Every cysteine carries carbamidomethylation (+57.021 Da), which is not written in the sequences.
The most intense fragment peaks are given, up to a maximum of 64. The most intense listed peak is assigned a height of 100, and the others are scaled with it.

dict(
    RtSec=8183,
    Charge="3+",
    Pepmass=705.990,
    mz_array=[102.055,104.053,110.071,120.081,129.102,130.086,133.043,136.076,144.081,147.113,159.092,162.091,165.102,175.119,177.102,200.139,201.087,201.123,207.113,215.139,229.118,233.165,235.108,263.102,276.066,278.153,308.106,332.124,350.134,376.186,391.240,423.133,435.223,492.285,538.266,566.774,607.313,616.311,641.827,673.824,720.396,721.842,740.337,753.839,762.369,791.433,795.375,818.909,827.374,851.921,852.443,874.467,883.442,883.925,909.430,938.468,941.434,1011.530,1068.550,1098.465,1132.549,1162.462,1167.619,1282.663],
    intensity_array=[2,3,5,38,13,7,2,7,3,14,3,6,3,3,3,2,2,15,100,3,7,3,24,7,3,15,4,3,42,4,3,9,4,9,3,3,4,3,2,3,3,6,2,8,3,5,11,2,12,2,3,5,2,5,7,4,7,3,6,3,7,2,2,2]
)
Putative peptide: SFDIFCDVGHM(ox)ALDTLMK
Match probability: 0.99
Chemical formula: C92H142N22O29S3
Share of listed intensity explained: 88%
Cleavages seen: 16 of 17
Organism: Mus musculus
Observed mass: 2114.948 Da
Residues whose order the peaks leave open: S1-F2
What each peak is: 104.05 -> immonium M; 110.07 -> immonium H; 120.08 -> immonium F; 129.10 -> y1-H2O; 130.09 -> y1-NH3; 133.04 -> immonium C(cam); 147.11 -> y1; 201.12 -> int(DI-CO); 207.11 -> a2; 215.14 -> int(TL); 229.12 -> int(DI); 235.11 -> b2; 263.10 -> int(FD); 276.07 -> int(CD); 278.15 -> y2; 308.11 -> int(FC); 332.12 -> b3-H2O; 350.13 -> b3; 376.19 -> int(FDI); 391.24 -> y3; 423.13 -> int(FCD); 492.29 -> y4; 538.27 -> y9++; 566.77 -> y10++; 607.31 -> y5; 616.31 -> y11++; 641.83 -> y12-CH4SO++; 673.82 -> y12++; 720.40 -> y6; 721.84 -> y13-CH4SO++; 753.84 -> y13++; 791.43 -> y7; 795.38 -> y14-CH4SO++; 827.37 -> y14++; 851.92 -> y15-CH4SO++; 874.47 -> y8-CH4SO; 883.93 -> y15++; 909.43 -> y16-CH4SO++; 938.47 -> y8; 941.43 -> y16++; 1011.53 -> y9-CH4SO; 1068.55 -> y10-CH4SO; 1132.55 -> y10; 1167.62 -> y11-CH4SO

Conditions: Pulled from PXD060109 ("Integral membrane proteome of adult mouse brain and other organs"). The sample was sourced from Mus musculus. Sample conditions: genotype: wild type; material: intestine; extract: integral membrane fraction (carbonate-extracted); time: adult. The proteins had been digested by trypsin.